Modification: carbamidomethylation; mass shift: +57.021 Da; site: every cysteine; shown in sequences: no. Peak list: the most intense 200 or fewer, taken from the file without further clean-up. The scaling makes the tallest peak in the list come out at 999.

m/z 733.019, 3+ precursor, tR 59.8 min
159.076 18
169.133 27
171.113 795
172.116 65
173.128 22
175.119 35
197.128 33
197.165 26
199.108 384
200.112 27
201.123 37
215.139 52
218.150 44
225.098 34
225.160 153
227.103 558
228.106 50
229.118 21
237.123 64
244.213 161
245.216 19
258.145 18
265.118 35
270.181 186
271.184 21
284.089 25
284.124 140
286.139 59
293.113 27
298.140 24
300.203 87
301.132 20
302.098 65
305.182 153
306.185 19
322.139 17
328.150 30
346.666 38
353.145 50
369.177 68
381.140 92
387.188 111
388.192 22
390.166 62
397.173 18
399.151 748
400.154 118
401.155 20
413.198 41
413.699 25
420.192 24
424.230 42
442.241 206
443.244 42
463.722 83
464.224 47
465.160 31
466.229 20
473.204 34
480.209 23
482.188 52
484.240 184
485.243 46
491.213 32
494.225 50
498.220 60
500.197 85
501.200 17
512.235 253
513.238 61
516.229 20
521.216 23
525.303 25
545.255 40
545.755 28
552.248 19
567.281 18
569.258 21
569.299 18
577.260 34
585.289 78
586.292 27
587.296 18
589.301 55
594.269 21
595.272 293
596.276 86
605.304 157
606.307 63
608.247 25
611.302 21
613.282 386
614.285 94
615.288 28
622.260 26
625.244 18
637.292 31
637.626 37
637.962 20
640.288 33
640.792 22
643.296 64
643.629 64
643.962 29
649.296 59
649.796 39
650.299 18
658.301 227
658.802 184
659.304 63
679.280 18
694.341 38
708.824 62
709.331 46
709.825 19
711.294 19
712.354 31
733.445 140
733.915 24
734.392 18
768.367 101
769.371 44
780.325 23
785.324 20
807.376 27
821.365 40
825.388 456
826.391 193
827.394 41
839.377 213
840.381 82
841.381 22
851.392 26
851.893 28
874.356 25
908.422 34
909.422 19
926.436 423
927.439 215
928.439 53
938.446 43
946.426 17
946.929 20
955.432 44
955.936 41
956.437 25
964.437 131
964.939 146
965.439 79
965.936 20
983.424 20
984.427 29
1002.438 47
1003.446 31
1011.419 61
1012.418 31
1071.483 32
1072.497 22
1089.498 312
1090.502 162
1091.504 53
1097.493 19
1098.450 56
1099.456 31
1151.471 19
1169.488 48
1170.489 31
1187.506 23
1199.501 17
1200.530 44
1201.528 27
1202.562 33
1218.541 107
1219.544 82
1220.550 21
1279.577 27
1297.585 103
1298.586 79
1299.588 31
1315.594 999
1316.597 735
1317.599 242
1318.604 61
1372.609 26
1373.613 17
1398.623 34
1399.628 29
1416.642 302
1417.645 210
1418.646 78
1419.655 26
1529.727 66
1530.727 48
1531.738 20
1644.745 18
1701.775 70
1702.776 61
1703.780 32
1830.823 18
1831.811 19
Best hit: GIVPEGDITPEYTGYYHSAK (secure)
Mods: none
Matched intensity: 77%
Backbone bonds with an ion: 17 of 19
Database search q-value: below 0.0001
Protein match: phosphoglycerate mutase (2,3-diphosphoglycerate-independent) (EHI_050940, C4LTW4)
Position in protein: 230-249
Organism: Entamoeba histolytica
Order taken from the database: G1-I2, A19-K20
Fragment assignments:
- y2, 218.150
- y3, 305.182
- y4, 442.241
- y5, 605.304
- y6, 768.367
- y7, 825.388
- y7²⁺, 413.198
- y8, 926.436
- y8²⁺, 463.722
- y9, 1089.498
- y9²⁺, 545.255
- y10, 1218.541
- y11, 1315.594
- y11²⁺, 658.301
- y12, 1416.642
- y12²⁺, 708.824
- y13, 1529.727
- y14, 1644.745
- y15, 1701.775
- y15²⁺, 851.392
- y16, 1830.823
- y17²⁺, 964.437
- y17³⁺, 643.296
- b2, 171.113
- b3, 270.181
- y2-NH3, 201.123
- y4-H2O, 424.230
- y7-H2O, 807.376
- y8-H2O, 908.422
- y9-H2O, 1071.483
- y10-H2O, 1200.530
- y11-H2O, 1297.585
- y11-H2O²⁺, 649.296
- y12-H2O, 1398.623
- y17-H2O²⁺, 955.432
- TG internal, 159.076
- VP-CO internal, 169.133
- VP internal, 197.128
- TP internal, 199.108
- IT internal, 215.139
- HS internal, 225.098
- PE internal, 227.103
- DI internal, 229.118
- YT-CO internal, 237.123
- YT internal, 265.118
- EGD-H2O internal, 284.089
- PEG internal, 284.124
- GDI internal, 286.139
- EY internal, 293.113
- EGD internal, 302.098
- YTG internal, 322.139
- TPE internal, 328.150
- GDIT internal, 387.188
- PEY internal, 390.166
- PEGD internal, 399.151
- TPEY internal, 491.213
- PEGDI internal, 512.235
- GYYH internal, 521.216
- PEGDIT internal, 613.282
- PEYTGY internal, 711.294
- b2 iso1, 172.116
- TP internal iso1, 200.112
- PE internal iso1, 228.106
- b3 iso1, 271.184
- y3 iso1, 306.185
- GDIT internal iso1, 388.192
- PEGD internal iso1, 400.154
- PEGD internal iso2, 401.155
- y7²⁺ iso1, 413.699
- y4 iso1, 443.244
- y8²⁺ iso1, 464.224
- PEGDI internal iso1, 513.238
- y9²⁺ iso1, 545.755
- y5 iso1, 606.307
- PEGDIT internal iso1, 614.285
- PEGDIT internal iso2, 615.288
- y17³⁺ iso1, 643.629
- y17³⁺ iso2, 643.962
- y11-H2O²⁺ iso1, 649.796
- y11-H2O²⁺ iso2, 650.299
- y11²⁺ iso1, 658.802
- y11²⁺ iso2, 659.304
- y12²⁺ iso1, 709.331
- y6 iso1, 769.371
- y7 iso1, 826.391
- y7 iso2, 827.394
- y15²⁺ iso1, 851.893
- y8-H2O iso1, 909.422
- y8 iso1, 927.439
- y8 iso2, 928.439
- y17-H2O²⁺ iso1, 955.936
- y17-H2O²⁺ iso2, 956.437
- y17²⁺ iso1, 964.939
- y17²⁺ iso2, 965.439
- y17²⁺ iso3, 965.936
- y9 iso1, 1090.502
- y9 iso2, 1091.504
- y10-H2O iso1, 1201.528
- y10 iso1, 1219.544
- y10 iso2, 1220.550
- y11-H2O iso1, 1298.586
- y11-H2O iso2, 1299.588
- y11 iso1, 1316.597
- y11 iso2, 1317.599
- y11 iso3, 1318.604
- y12-H2O iso1, 1399.628
- y12 iso1, 1417.645
- y12 iso2, 1418.646
- y12 iso3, 1419.655
- y13 iso1, 1530.727
- y13 iso2, 1531.738
- y15 iso1, 1702.776
- y15 iso2, 1703.780
- y16 iso1, 1831.811

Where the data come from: Organism(s): Entamoeba histolytica HM-1:IMSS. Sample conditions: strain: HM-1:IMSS; material: trophozoites; genotype: empty vector (pEhEx-HA mock); treatment: DSP crosslinking; medium: BIS medium; extract: anti-HA co-immunoprecipitation eluate. Protease: trypsin. Data acquired on Orbitrap Fusion Lumos.